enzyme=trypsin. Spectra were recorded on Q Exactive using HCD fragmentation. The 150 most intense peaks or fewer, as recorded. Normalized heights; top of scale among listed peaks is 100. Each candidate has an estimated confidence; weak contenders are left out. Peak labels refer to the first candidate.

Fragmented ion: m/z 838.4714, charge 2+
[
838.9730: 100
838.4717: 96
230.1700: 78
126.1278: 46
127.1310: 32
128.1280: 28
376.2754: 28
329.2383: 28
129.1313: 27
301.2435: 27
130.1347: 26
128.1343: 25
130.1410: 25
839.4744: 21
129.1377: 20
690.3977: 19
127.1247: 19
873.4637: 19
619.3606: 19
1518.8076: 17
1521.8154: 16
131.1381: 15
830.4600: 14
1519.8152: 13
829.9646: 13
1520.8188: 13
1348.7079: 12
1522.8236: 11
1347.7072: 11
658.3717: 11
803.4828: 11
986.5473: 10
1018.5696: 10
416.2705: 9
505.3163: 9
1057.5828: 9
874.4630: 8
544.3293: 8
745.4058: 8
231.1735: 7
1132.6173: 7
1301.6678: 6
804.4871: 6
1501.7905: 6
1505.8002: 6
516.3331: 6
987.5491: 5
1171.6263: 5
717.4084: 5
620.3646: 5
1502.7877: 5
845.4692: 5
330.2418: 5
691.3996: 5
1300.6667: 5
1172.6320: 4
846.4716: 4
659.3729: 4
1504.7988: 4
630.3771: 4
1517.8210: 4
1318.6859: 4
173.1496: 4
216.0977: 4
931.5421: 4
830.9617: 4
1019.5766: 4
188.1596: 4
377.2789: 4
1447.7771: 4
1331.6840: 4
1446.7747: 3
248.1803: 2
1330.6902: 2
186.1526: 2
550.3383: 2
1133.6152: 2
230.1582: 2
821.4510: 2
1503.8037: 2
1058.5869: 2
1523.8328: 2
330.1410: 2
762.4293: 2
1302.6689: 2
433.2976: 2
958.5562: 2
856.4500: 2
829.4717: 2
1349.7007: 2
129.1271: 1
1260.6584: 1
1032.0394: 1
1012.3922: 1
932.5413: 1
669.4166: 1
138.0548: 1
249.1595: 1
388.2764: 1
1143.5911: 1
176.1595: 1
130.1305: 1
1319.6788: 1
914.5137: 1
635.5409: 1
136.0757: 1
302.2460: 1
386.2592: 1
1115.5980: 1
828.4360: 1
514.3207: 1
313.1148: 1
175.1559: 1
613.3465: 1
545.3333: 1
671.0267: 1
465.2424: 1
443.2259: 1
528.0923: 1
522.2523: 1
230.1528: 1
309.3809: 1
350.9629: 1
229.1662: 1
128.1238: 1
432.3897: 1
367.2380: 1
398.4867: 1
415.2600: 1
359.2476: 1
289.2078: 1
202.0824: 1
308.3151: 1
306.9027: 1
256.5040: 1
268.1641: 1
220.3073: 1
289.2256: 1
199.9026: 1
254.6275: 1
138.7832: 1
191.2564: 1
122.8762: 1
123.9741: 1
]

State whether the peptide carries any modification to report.
Yes, it has a TMT 6/10/11-plex tag on the N-terminus and a TMT 6/10/11-plex tag on K11.

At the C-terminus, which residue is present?
Lysine (K).

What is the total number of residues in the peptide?
11 amino acid residues.

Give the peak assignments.
reporter = 126.1278 | reporter = 127.1247 | reporter = 127.1310 | reporter = 128.1238 | reporter = 128.1280 | reporter = 128.1343 | reporter = 129.1271 | reporter = 129.1313 | reporter = 129.1377 | reporter = 130.1305 | reporter = 130.1347 | reporter = 130.1410 | reporter = 131.1381 | int NS = 202.0824 | int SQ = 216.0977 | cleaved tag = 230.1700 | cleaved tag 13C = 231.1735 | a1 = 301.2435 | a1 13C = 302.2460 | b1 = 329.2383 | int SQN = 330.1410 | b1 13C = 330.2418 | y1-NH3 = 359.2476 | y1 = 376.2754 | y1 13C = 377.2789 | a2 = 388.2764 | b2 = 416.2705 | int NSQL = 443.2259 | y2 = 505.3163 | a3 = 516.3331 | b3 = 544.3293 | b3 13C = 545.3333 | y3 = 619.3606 | y3 13C = 620.3646 | a4 = 630.3771 | b4 = 658.3717 | b4 13C = 659.3729 | y4 = 690.3977 | y4 13C = 691.3996 | a5 = 717.4084 | b5 = 745.4058 | y5 = 803.4828 | y5 13C = 804.4871 | prec-H2O++ = 829.4717 | prec-NH3++ = 829.9646 | prec-NH3++ 13C = 830.4600 | prec-NH3++ 13C2 = 830.9617 | prec++ = 838.4717 | prec++ 13C = 838.9730 | prec++ 13C2 = 839.4744 | a6 = 845.4692 | a6 13C = 846.4716 | b6 = 873.4637 | b6 13C = 874.4630 | y6-NH3 = 914.5137 | y6 = 931.5421 | y6 13C = 932.5413 | a7 = 958.5562 | b7 = 986.5473 | b7 13C = 987.5491 | y7 = 1018.5696 | y7 13C = 1019.5766 | b8 = 1057.5828 | b8 13C = 1058.5869 | y8-NH3 = 1115.5980 | y8 = 1132.6173 | y8 13C = 1133.6152 | b9 = 1171.6263 | b9 13C = 1172.6320 | b10 = 1300.6667 | b10 13C = 1301.6678 | b10 13C2 = 1302.6689 | y10-NH3 = 1330.6902 | y10-NH3 13C = 1331.6840 | y10 = 1347.7072 | y10 13C = 1348.7079 | y10 13C2 = 1349.7007

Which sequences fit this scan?
(tmt)-VSQNSQLANEK(tmt) (secure, 99%)

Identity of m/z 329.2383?
Ion b1 is the peak at m/z 329.2383: the first residue (V), charge 1+.

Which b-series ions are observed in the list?
b1, b2, b3, b4, b5, b6, b7, b8, b9 and b10.

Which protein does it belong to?
Rho-associated protein kinase 1 (ROCK1, Q13464), residues 529 to 539.

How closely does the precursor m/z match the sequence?
With a calculated m/z of 838.4726, the error comes to -1.4 ppm.